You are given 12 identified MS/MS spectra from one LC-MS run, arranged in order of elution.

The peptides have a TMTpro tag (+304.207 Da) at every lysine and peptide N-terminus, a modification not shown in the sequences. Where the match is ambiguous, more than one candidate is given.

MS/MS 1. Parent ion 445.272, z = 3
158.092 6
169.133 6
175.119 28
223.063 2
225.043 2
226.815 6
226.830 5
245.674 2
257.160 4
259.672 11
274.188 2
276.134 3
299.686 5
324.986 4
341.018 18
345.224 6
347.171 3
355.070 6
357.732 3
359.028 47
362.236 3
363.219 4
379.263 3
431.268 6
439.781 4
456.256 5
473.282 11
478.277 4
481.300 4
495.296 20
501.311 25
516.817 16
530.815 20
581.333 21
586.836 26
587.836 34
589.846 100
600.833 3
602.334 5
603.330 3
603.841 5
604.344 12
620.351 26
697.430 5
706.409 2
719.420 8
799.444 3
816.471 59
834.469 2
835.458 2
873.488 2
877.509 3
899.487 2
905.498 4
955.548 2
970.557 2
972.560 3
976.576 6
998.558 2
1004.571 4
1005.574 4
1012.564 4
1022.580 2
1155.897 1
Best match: GRPVFQAVR (0.99)
Formula: C54[13C]7H101N17[15N]2O14; Share of listed intensity explained: 42%; Measured neutral mass: 1332.794 Da
Annotation:
158.092 6 y1-NH3+
169.133 6 n/a
175.119 28 y1+
223.063 2 n/a
225.043 2 n/a
226.815 6 n/a
226.830 5 n/a
245.674 2 n/a
257.160 4 y2-NH3+
259.672 11 b2++
274.188 2 y2+
276.134 3 FQ internal
299.686 5 b3-NH3++
324.986 4 n/a
341.018 18 n/a
345.224 6 y3+
347.171 3 FQA internal
355.070 6 n/a
357.732 3 b4++
359.028 47 n/a
362.236 3 b1+
363.219 4 n/a
379.263 3 n/a
431.268 6 b5++
439.781 4 n/a
456.256 5 y4-NH3+
473.282 11 y4+
478.277 4 y8-NH3++
481.300 4 n/a
495.296 20 b6++
501.311 25 b2-NH3+
516.817 16 n/a
530.815 20 b7++
581.333 21 n/a
586.836 26 n/a
587.836 34 n/a
589.846 100 n/a
600.833 3 n/a
602.334 5 n/a
603.330 3 y5-NH3+
603.841 5 n/a
604.344 12 n/a
620.351 26 y5+
697.430 5 b4-NH3+
706.409 2 n/a
719.420 8 y6+
799.444 3 y7-NH3+
816.471 59 y7+
834.469 2 n/a
835.458 2 n/a
873.488 2 n/a
877.509 3 n/a
899.487 2 n/a
905.498 4 n/a
955.548 2 y8-NH3+
970.557 2 n/a
972.560 3 n/a
976.576 6 n/a
998.558 2 n/a
1004.571 4 n/a
1005.574 4 n/a
1012.564 4 n/a
1022.580 2 n/a
1155.897 1 n/a

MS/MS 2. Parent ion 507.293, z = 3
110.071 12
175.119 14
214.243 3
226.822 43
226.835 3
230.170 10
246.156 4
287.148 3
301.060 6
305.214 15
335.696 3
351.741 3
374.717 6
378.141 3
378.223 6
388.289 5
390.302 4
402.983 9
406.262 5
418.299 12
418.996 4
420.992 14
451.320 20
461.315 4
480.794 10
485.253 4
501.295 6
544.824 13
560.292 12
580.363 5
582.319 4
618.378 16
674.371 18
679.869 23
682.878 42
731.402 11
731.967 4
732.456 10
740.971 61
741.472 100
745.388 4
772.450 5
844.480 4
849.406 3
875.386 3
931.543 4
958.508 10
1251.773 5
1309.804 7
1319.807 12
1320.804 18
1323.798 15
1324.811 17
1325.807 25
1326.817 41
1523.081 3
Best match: TRGELVQWAR (0.90)
Formula: C61[13C]7H111N19[15N]2O18; Share of listed intensity explained: 16%; Measured neutral mass: 1518.857 Da
Annotation:
110.071 12 n/a
175.119 14 y1+
214.243 3 n/a
226.822 43 n/a
226.835 3 n/a
230.170 10 n/a
246.156 4 y2+
287.148 3 n/a
301.060 6 n/a
305.214 15 intact tag
335.696 3 n/a
351.741 3 n/a
374.717 6 b4++
378.141 3 n/a
378.223 6 n/a
388.289 5 n/a
390.302 4 n/a
402.983 9 n/a
406.262 5 b1+
418.299 12 n/a
418.996 4 n/a
420.992 14 n/a
451.320 20 n/a
461.315 4 n/a
480.794 10 b6++
485.253 4 n/a
501.295 6 parent-H2O+++
544.824 13 b7++
560.292 12 y4+
580.363 5 n/a
582.319 4 n/a
618.378 16 n/a
674.371 18 n/a
679.869 23 n/a
682.878 42 n/a
731.402 11 b4-NH3+
731.967 4 n/a
732.456 10 n/a
740.971 61 n/a
741.472 100 n/a
745.388 4 n/a
772.450 5 y6+
844.480 4 b5-NH3+
849.406 3 n/a
875.386 3 n/a
931.543 4 n/a
958.508 10 y8+
1251.773 5 n/a
1309.804 7 n/a
1319.807 12 n/a
1320.804 18 n/a
1323.798 15 n/a
1324.811 17 n/a
1325.807 25 n/a
1326.817 41 n/a
1523.081 3 n/a

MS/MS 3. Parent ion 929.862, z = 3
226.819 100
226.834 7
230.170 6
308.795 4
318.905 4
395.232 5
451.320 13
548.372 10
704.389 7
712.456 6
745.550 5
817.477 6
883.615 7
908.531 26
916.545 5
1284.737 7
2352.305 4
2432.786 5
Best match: AAGAELVGM[+15.9949]EDLADQIKK (0.90)
Formula: C103[13C]21H210N24[15N]6O38S; Share of listed intensity explained: 31%; Measured neutral mass: 2786.564 Da
Annotation:
226.819 100 n/a
226.834 7 n/a
230.170 6 n/a
308.795 4 n/a
318.905 4 n/a
395.232 5 n/a
451.320 13 y1+
548.372 10 n/a
704.389 7 b5+
712.456 6 y7++
745.550 5 n/a
817.477 6 b6+
883.615 7 y2+
908.531 26 parent-CH4SO+++
916.545 5 b7+
1284.737 7 n/a
2352.305 4 n/a
2432.786 5 n/a

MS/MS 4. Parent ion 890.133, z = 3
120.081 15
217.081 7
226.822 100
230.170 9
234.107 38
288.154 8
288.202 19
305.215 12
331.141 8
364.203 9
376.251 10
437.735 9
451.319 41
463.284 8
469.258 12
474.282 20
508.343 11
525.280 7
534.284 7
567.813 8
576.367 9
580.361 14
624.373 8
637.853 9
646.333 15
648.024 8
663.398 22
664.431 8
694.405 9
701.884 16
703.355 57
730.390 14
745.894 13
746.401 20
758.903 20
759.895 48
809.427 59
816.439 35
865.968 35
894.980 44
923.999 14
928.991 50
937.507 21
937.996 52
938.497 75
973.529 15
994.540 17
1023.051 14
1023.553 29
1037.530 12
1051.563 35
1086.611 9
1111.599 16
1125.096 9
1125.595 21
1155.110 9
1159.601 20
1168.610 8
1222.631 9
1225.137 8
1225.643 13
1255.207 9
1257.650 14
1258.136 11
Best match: RYPSEPQENLLYFM[+15.9949]EK (0.99)
Formula: C109[13C]14H188N24[15N]4O35S; Share of listed intensity explained: 27%; Measured neutral mass: 2667.377 Da
Annotation:
120.081 15 Imm-F
217.081 7 n/a
226.822 100 n/a
230.170 9 n/a
234.107 38 n/a
288.154 8 n/a
288.202 19 n/a
305.215 12 intact tag
331.141 8 n/a
364.203 9 y3++
376.251 10 n/a
437.735 9 y4++
451.319 41 y1+
463.284 8 n/a
469.258 12 b5++
474.282 20 n/a
508.343 11 n/a
525.280 7 n/a
534.284 7 n/a
567.813 8 n/a
576.367 9 n/a
580.361 14 y2+
624.373 8 b2+
637.853 9 n/a
646.333 15 b8++
648.024 8 n/a
663.398 22 y3-CH4SO+
664.431 8 n/a
694.405 9 n/a
701.884 16 n/a
703.355 57 b9++
730.390 14 n/a
745.894 13 n/a
746.401 20 n/a
758.903 20 n/a
759.895 48 b10++
809.427 59 n/a
816.439 35 b11++
865.968 35 n/a
894.980 44 n/a
923.999 14 n/a
928.991 50 n/a
937.507 21 b5+
937.996 52 n/a
938.497 75 n/a
973.529 15 y5-CH4SO+
994.540 17 n/a
1023.051 14 n/a
1023.553 29 n/a
1037.530 12 y5+
1051.563 35 n/a
1086.611 9 y6-CH4SO+
1111.599 16 n/a
1125.096 9 n/a
1125.595 21 n/a
1155.110 9 n/a
1159.601 20 n/a
1168.610 8 n/a
1222.631 9 n/a
1225.137 8 n/a
1225.643 13 n/a
1255.207 9 n/a
1257.650 14 n/a
1258.136 11 n/a

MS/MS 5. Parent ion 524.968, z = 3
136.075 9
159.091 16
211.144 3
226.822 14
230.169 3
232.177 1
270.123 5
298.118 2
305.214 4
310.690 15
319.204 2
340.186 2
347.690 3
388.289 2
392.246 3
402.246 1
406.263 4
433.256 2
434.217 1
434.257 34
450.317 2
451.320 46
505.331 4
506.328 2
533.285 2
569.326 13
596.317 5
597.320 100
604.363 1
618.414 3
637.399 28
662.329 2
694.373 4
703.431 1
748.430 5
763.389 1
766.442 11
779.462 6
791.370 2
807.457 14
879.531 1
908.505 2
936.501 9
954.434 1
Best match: EYPLEWK (0.99)
Formula: C63[13C]14H115N11[15N]4O19; Share of listed intensity explained: 84%; Measured neutral mass: 1571.882 Da
Annotation:
136.075 9 Imm-Y
159.091 16 Imm-W
211.144 3 PL internal
226.822 14 n/a
230.169 3 n/a
232.177 1 n/a
270.123 5 n/a
298.118 2 n/a
305.214 4 intact tag
310.690 15 y2-NH3++
319.204 2 y2++
340.186 2 PLE internal
347.690 3 n/a
388.289 2 n/a
392.246 3 n/a
402.246 1 n/a
406.263 4 a1+
433.256 2 n/a
434.217 1 n/a
434.257 34 b1+
450.317 2 n/a
451.320 46 y1+
505.331 4 n/a
506.328 2 n/a
533.285 2 n/a
569.326 13 a2+
596.317 5 n/a
597.320 100 b2+
604.363 1 n/a
618.414 3 n/a
637.399 28 y2+
662.329 2 n/a
694.373 4 b3+
703.431 1 n/a
748.430 5 y3-H2O+
763.389 1 n/a
766.442 11 y3+
779.462 6 a4+
791.370 2 n/a
807.457 14 b4+
879.531 1 y4+
908.505 2 a5+
936.501 9 b5+
954.434 1 n/a
Apparently also in the isolation window: SIIYEEMLNR [z=3] - 402.246: y3+; 505.331: b2+; 533.285: y4+; 618.414: b3+; 662.329: y5+; 791.370: y6+; 954.434: y7+

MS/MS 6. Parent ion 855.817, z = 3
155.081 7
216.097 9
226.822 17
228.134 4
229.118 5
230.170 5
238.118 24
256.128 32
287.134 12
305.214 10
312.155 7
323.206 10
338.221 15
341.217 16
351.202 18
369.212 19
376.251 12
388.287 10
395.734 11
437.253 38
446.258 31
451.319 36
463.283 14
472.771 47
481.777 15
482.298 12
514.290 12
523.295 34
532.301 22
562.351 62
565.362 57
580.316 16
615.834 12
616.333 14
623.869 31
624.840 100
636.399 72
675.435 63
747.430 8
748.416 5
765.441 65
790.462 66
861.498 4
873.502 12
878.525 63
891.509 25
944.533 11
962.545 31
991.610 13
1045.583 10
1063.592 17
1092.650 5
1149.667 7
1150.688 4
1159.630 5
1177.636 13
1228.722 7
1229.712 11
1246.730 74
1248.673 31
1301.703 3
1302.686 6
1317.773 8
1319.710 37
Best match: ASVIDTATNAAPGTILEANK (0.99)
Formula: C99[13C]14H191N25[15N]4O37; Share of listed intensity explained: 68%; Measured neutral mass: 2564.429 Da
Annotation:
155.081 7 PG internal
216.097 9 TN internal
226.822 17 n/a
228.134 4 n/a
229.118 5 ID internal
230.170 5 n/a
238.118 24 PGT-H2O internal
256.128 32 PGT internal
287.134 12 ATN internal
305.214 10 intact tag
312.155 7 n/a
323.206 10 n/a
338.221 15 n/a
341.217 16 n/a
351.202 18 n/a
369.212 19 PGTI internal
376.251 12 b1+
388.287 10 n/a
395.734 11 n/a
437.253 38 n/a
446.258 31 n/a
451.319 36 y1+
463.283 14 b2+
472.771 47 n/a
481.777 15 n/a
482.298 12 PGTIL internal
514.290 12 n/a
523.295 34 n/a
532.301 22 n/a
562.351 62 b3+
565.362 57 y2+
580.316 16 n/a
615.834 12 n/a
616.333 14 n/a
623.869 31 y9++
624.840 100 n/a
636.399 72 y3+
675.435 63 b4+
747.430 8 y4-H2O+
748.416 5 y4-NH3+
765.441 65 y4+
790.462 66 b5+
861.498 4 y5-NH3+
873.502 12 b6-H2O+
878.525 63 y5+
891.509 25 b6+
944.533 11 b7-H2O+
962.545 31 b7+
991.610 13 y6+
1045.583 10 b8-H2O+
1063.592 17 b8+
1092.650 5 y7+
1149.667 7 n/a
1150.688 4 n/a
1159.630 5 b9-H2O+
1177.636 13 b9+
1228.722 7 y9-H2O+
1229.712 11 y9-NH3+
1246.730 74 y9+
1248.673 31 b10+
1301.703 3 b11-H2O+
1302.686 6 b11-NH3+
1317.773 8 y10+
1319.710 37 b11+

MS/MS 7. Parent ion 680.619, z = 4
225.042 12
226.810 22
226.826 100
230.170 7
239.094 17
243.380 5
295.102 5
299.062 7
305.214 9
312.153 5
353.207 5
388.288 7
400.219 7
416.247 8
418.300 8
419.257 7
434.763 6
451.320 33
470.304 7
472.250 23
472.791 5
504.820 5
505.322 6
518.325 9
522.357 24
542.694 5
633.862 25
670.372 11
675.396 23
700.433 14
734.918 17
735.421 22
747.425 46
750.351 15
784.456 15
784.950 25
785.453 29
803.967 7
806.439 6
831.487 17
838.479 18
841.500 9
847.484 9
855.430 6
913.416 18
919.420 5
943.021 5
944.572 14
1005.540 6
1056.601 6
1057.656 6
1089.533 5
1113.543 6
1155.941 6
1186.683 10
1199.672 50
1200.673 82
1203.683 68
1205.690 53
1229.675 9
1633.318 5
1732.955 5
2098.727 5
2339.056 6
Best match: VKGDEELGGISIYAFNENR (0.90)
Formula: C108[13C]14H193N27[15N]4O38; Share of listed intensity explained: 15%; Measured neutral mass: 2718.447 Da
Annotation:
225.042 12 n/a
226.810 22 n/a
226.826 100 n/a
230.170 7 n/a
239.094 17 n/a
243.380 5 n/a
295.102 5 n/a
299.062 7 n/a
305.214 9 intact tag
312.153 5 n/a
353.207 5 n/a
388.288 7 n/a
400.219 7 n/a
416.247 8 n/a
418.300 8 n/a
419.257 7 n/a
434.763 6 n/a
451.320 33 n/a
470.304 7 n/a
472.250 23 n/a
472.791 5 n/a
504.820 5 b4++
505.322 6 b4++ isotope
518.325 9 n/a
522.357 24 n/a
542.694 5 n/a
633.862 25 b6++
670.372 11 n/a
675.396 23 n/a
700.433 14 n/a
734.918 17 n/a
735.421 22 n/a
747.425 46 b9++
750.351 15 y6+
784.456 15 n/a
784.950 25 n/a
785.453 29 n/a
803.967 7 b10++
806.439 6 n/a
831.487 17 n/a
838.479 18 b11-H2O++
841.500 9 n/a
847.484 9 b11++
855.430 6 n/a
913.416 18 y7+
919.420 5 n/a
943.021 5 n/a
944.572 14 n/a
1005.540 6 n/a
1056.601 6 n/a
1057.656 6 n/a
1089.533 5 n/a
1113.543 6 n/a
1155.941 6 n/a
1186.683 10 n/a
1199.672 50 n/a
1200.673 82 n/a
1203.683 68 n/a
1205.690 53 n/a
1229.675 9 n/a
1633.318 5 n/a
1732.955 5 n/a
2098.727 5 n/a
2339.056 6 n/a
Apparently also in the isolation window: GGLEGLLIER [z=2] - 419.257: b2+; 700.433: y6+; 831.487: b6+; 944.572: b7+; 1057.656: b8+

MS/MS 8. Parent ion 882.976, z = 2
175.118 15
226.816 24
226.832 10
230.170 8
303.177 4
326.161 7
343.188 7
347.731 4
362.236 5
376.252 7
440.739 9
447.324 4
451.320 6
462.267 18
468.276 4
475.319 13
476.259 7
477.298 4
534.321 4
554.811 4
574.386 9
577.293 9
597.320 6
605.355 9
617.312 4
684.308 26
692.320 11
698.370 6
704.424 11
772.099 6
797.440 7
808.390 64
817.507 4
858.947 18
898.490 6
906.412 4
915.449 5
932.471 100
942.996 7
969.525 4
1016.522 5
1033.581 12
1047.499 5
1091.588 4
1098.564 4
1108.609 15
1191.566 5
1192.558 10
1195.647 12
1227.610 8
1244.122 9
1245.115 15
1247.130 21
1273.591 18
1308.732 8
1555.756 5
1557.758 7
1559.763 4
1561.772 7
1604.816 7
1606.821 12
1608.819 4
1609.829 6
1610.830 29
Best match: GIVWVVDDDSSIR (0.99)
Formula: C72[13C]7H126N18[15N]2O25; Share of listed intensity explained: 16%; Measured neutral mass: 1763.937 Da
Annotation:
175.118 15 y1+
226.816 24 n/a
226.832 10 n/a
230.170 8 n/a
303.177 4 n/a
326.161 7 n/a
343.188 7 n/a
347.731 4 n/a
362.236 5 b1+
376.252 7 n/a
440.739 9 n/a
447.324 4 a2+
451.320 6 n/a
462.267 18 y4+
468.276 4 n/a
475.319 13 b2+
476.259 7 n/a
477.298 4 n/a
534.321 4 n/a
554.811 4 n/a
574.386 9 b3+
577.293 9 y5+
597.320 6 n/a
605.355 9 n/a
617.312 4 n/a
684.308 26 n/a
692.320 11 y6+
698.370 6 n/a
704.424 11 n/a
772.099 6 n/a
797.440 7 n/a
808.390 64 n/a
817.507 4 n/a
858.947 18 n/a
898.490 6 n/a
906.412 4 y8+
915.449 5 n/a
932.471 100 n/a
942.996 7 n/a
969.525 4 n/a
1016.522 5 n/a
1033.581 12 n/a
1047.499 5 n/a
1091.588 4 n/a
1098.564 4 n/a
1108.609 15 n/a
1191.566 5 y10+
1192.558 10 n/a
1195.647 12 n/a
1227.610 8 n/a
1244.122 9 n/a
1245.115 15 n/a
1247.130 21 n/a
1273.591 18 y11-NH3+
1308.732 8 n/a
1555.756 5 n/a
1557.758 7 n/a
1559.763 4 n/a
1561.772 7 n/a
1604.816 7 n/a
1606.821 12 n/a
1608.819 4 n/a
1609.829 6 n/a
1610.830 29 n/a
Apparently also in the isolation window: ATGAVITDWRPEDPAFWQQR [z=3] - 303.177: y2+; 477.298: b2+; 534.321: b3+; 605.355: b4+; 617.312: y4+; 704.424: b5+; 817.507: b6+; 932.471: y7+; 1033.581: b8+; 1047.499: y8+

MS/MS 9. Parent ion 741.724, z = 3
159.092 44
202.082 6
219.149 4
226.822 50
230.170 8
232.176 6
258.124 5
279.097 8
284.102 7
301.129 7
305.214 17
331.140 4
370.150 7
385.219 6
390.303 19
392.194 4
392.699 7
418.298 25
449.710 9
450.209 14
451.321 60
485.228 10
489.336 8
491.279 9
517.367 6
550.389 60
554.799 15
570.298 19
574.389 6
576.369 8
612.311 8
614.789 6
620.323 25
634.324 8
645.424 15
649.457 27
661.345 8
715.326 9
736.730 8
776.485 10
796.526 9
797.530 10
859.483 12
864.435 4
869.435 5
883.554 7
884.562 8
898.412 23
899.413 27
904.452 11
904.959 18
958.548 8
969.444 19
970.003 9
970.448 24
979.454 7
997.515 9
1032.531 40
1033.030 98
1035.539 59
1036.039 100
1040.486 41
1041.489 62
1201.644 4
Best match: GEEYDAAWNSFVVK (0.99)
Formula: C90[13C]14H153N19[15N]4O30; Share of listed intensity explained: 29%; Measured neutral mass: 2222.150 Da
Annotation:
159.092 44 Imm-W
202.082 6 n/a
219.149 4 n/a
226.822 50 n/a
230.170 8 n/a
232.176 6 n/a
258.124 5 n/a
279.097 8 n/a
284.102 7 n/a
301.129 7 n/a
305.214 17 intact tag
331.140 4 n/a
370.150 7 n/a
385.219 6 n/a
390.303 19 n/a
392.194 4 n/a
392.699 7 n/a
418.298 25 n/a
449.710 9 n/a
450.209 14 n/a
451.321 60 y1+
485.228 10 n/a
489.336 8 n/a
491.279 9 b2+
517.367 6 n/a
550.389 60 y2+
554.799 15 n/a
570.298 19 n/a
574.389 6 n/a
576.369 8 n/a
612.311 8 n/a
614.789 6 n/a
620.323 25 b3+
634.324 8 n/a
645.424 15 n/a
649.457 27 y3+
661.345 8 n/a
715.326 9 n/a
736.730 8 n/a
776.485 10 n/a
796.526 9 y4+
797.530 10 n/a
859.483 12 n/a
864.435 4 n/a
869.435 5 n/a
883.554 7 y5+
884.562 8 y5+ isotope
898.412 23 b5+
899.413 27 n/a
904.452 11 n/a
904.959 18 n/a
958.548 8 n/a
969.444 19 b6+
970.003 9 n/a
970.448 24 n/a
979.454 7 n/a
997.515 9 n/a
1032.531 40 n/a
1033.030 98 n/a
1035.539 59 n/a
1036.039 100 n/a
1040.486 41 b7+
1041.489 62 n/a
1201.644 4 n/a

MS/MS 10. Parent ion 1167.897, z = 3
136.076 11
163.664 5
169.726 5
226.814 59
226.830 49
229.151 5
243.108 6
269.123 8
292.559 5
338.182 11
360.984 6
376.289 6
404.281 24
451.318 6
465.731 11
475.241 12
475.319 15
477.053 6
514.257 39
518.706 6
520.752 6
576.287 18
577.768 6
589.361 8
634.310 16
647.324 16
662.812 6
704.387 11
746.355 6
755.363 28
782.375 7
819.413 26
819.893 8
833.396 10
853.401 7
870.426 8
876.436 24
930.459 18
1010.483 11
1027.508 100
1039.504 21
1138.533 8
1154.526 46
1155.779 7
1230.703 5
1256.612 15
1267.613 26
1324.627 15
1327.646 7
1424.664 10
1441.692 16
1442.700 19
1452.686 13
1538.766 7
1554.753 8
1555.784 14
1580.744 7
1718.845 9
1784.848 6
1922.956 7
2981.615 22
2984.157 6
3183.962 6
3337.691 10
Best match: VANDDGYDLGQGAGFYLNATQPPWATHYR (0.99)
Formula: C152[13C]7H226N40[15N]2O48; Share of listed intensity explained: 62%; Measured neutral mass: 3500.669 Da
Annotation:
136.076 11 Imm-Y
163.664 5 n/a
169.726 5 n/a
226.814 59 n/a
226.830 49 n/a
229.151 5 n/a
243.108 6 GQG internal
269.123 8 n/a
292.559 5 n/a
338.182 11 y2+
360.984 6 n/a
376.289 6 a1+
404.281 24 b1+
451.318 6 n/a
465.731 11 y7++
475.241 12 y3+
475.319 15 b2+
477.053 6 n/a
514.257 39 y8++
518.706 6 n/a
520.752 6 n/a
576.287 18 y4+
577.768 6 n/a
589.361 8 b3+
634.310 16 n/a
647.324 16 y5+
662.812 6 n/a
704.387 11 b4+
746.355 6 n/a
755.363 28 n/a
782.375 7 n/a
819.413 26 b5+
819.893 8 n/a
833.396 10 y6+
853.401 7 n/a
870.426 8 n/a
876.436 24 b6+
930.459 18 y7+
1010.483 11 y8-NH3+
1027.508 100 y8+
1039.504 21 b7+
1138.533 8 y9-NH3+
1154.526 46 b8+
1155.779 7 n/a
1230.703 5 n/a
1256.612 15 y10+
1267.613 26 b9+
1324.627 15 b10+
1327.646 7 y11+
1424.664 10 y12-NH3+
1441.692 16 y12+
1442.700 19 y12+ isotope
1452.686 13 b11+
1538.766 7 n/a
1554.753 8 n/a
1555.784 14 n/a
1580.744 7 b13+
1718.845 9 n/a
1784.848 6 b15+
1922.956 7 n/a
2981.615 22 n/a
2984.157 6 n/a
3183.962 6 n/a
3337.691 10 n/a

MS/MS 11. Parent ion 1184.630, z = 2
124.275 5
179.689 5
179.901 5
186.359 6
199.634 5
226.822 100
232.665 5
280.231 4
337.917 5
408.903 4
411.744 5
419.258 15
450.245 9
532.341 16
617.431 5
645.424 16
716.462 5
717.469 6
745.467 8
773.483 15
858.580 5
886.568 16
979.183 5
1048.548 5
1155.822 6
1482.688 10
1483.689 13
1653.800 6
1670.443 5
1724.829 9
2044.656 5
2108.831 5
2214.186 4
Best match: NIIAGLPGAEEGYTLDQFR (0.90)
Formula: C100[13C]7H167N25[15N]2O33; Share of listed intensity explained: 36%; Measured neutral mass: 2367.245 Da
Annotation:
124.275 5 n/a
179.689 5 n/a
179.901 5 n/a
186.359 6 n/a
199.634 5 n/a
226.822 100 n/a
232.665 5 n/a
280.231 4 n/a
337.917 5 n/a
408.903 4 n/a
411.744 5 n/a
419.258 15 b1+
450.245 9 y3+
532.341 16 b2+
617.431 5 a3+
645.424 16 b3+
716.462 5 b4+
717.469 6 n/a
745.467 8 n/a
773.483 15 b5+
858.580 5 n/a
886.568 16 b6+
979.183 5 n/a
1048.548 5 n/a
1155.822 6 n/a
1482.688 10 y13+
1483.689 13 y13+ isotope
1653.800 6 n/a
1670.443 5 n/a
1724.829 9 n/a
2044.656 5 n/a
2108.831 5 n/a
2214.186 4 n/a

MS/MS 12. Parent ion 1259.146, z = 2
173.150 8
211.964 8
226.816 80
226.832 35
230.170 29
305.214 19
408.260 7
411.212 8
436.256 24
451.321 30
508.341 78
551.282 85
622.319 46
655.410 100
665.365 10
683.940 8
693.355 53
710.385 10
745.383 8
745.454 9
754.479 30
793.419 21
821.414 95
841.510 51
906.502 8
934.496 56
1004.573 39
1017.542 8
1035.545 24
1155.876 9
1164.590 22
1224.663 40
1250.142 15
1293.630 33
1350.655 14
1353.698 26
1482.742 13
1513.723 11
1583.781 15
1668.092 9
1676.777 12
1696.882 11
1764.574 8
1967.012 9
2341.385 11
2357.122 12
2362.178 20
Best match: MDAAQLTEEGYYSVFGK (0.99)
Formula: C101[13C]14H175N21[15N]4O35S; Share of listed intensity explained: 79%; Measured neutral mass: 2516.277 Da
Annotation:
173.150 8 n/a
211.964 8 n/a
226.816 80 n/a
226.832 35 n/a
230.170 29 n/a
305.214 19 intact tag
408.260 7 a1+
411.212 8 n/a
436.256 24 b1+
451.321 30 y1+
508.341 78 y2+
551.282 85 b2+
622.319 46 b3+
655.410 100 y3+
665.365 10 a4+
683.940 8 n/a
693.355 53 b4+
710.385 10 n/a
745.383 8 n/a
745.454 9 n/a
754.479 30 y4+
793.419 21 a5+
821.414 95 b5+
841.510 51 y5+
906.502 8 a6+
934.496 56 b6+
1004.573 39 y6+
1017.542 8 b7-H2O+
1035.545 24 b7+
1155.876 9 n/a
1164.590 22 b8+
1224.663 40 y8+
1250.142 15 parent-H2O++
1293.630 33 b9+
1350.655 14 b10+
1353.698 26 y9+
1482.742 13 y10+
1513.723 11 b11+
1583.781 15 y11+
1668.092 9 n/a
1676.777 12 b12+
1696.882 11 y12+
1764.574 8 n/a
1967.012 9 y15+
2341.385 11 n/a
2357.122 12 n/a
2362.178 20 n/a

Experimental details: Enzyme: trypsin. Mass spectrometer: Orbitrap Fusion Lumos.